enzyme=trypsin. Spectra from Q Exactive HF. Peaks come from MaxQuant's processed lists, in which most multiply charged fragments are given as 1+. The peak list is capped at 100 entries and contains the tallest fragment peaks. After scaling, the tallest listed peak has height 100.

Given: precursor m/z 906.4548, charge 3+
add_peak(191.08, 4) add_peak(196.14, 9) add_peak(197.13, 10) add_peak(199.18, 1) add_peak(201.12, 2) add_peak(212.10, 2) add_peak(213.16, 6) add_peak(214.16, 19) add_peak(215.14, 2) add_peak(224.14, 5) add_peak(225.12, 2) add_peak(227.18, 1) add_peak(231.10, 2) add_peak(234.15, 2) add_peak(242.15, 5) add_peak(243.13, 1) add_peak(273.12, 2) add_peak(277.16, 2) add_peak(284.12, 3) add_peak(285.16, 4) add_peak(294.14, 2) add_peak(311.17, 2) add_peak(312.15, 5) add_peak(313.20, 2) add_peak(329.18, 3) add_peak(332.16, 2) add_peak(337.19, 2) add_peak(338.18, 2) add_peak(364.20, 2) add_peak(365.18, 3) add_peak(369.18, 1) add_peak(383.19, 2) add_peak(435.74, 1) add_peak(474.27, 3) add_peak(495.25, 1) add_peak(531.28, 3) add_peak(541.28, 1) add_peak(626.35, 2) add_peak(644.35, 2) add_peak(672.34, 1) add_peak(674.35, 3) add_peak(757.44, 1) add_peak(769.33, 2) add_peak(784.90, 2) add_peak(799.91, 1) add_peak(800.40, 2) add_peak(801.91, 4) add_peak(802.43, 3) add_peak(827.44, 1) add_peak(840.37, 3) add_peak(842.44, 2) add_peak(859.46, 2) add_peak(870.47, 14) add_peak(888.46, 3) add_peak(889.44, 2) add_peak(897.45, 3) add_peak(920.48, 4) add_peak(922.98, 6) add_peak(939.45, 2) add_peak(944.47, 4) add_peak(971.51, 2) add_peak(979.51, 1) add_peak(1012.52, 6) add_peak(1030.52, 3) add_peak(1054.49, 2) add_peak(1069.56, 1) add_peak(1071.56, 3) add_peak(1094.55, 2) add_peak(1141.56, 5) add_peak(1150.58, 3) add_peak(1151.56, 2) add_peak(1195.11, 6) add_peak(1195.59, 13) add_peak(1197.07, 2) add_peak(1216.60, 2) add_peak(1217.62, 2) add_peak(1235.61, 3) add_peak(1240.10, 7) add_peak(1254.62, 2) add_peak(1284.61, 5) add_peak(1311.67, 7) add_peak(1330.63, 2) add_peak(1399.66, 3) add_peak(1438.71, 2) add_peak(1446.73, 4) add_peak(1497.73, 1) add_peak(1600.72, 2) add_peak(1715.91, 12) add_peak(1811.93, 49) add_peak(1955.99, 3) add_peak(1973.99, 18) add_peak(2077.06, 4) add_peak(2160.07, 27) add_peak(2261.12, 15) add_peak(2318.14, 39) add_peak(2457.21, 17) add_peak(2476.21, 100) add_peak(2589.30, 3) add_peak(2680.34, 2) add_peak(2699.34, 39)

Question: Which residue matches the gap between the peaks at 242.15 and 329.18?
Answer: A residue mass of 87.03, that of serine (S), matches the observed gap of 87.03.

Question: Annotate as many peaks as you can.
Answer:
474.27: y4
674.35: y6
870.47: y8
435.74: y8 2+
971.51: y9
1235.61: y11
1446.73: y13
801.91: y14 2+
1715.91: y15
922.98: y16 2+
1973.99: y17
2160.07: y18
2261.12: y19
2318.14: y20
1195.11: y21 2+
2476.21: y22
2589.30: y23
242.15: b2
329.18: b3
273.12: y2-NH3
1217.62: y11-H2O
1955.99: y17-H2O
1150.58: y20-H2O 2+
224.14: b2-H2O
225.12: b2-NH3
311.17: b3-H2O
312.15: b3-NH3
383.19: b4-NH3
1254.62: b11-NH3
214.16: a2
197.13: int(PV)
201.12: int(IS)
212.10: int(PN)
215.14: int(EI-CO)
243.13: int(EI)

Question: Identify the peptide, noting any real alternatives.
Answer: {"QISAGTWEEIRPNYTTPVAEALDR": "99%"}

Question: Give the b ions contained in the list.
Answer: b2 and b3.

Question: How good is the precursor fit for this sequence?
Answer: The error is -1.1 ppm relative to the theoretical m/z of 906.4558.

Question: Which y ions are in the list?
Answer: y4, y6, y8, y9, y11, y13, y14, y15, y16, y17, y18, y19, y20, y21, y22 and y23.